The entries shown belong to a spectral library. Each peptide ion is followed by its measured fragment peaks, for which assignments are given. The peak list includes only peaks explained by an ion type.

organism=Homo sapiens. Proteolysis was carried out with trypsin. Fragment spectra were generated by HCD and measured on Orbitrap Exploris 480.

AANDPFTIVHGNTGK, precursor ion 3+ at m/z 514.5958
(120.081,246) imm F
(143.082,359) b(2)
(147.113,273) y(1)
(476.247,121) y(5)
(576.811,383) y(11)-H2O++
(585.816,1000) y(11)++
(613.304,221) y(6)
(643.331,183) y(12)++
(700.351,175) y(13)++
(712.374,198) y(7)
(825.458,248) y(8)
(926.506,447) y(9)
Assignment confidence: near certain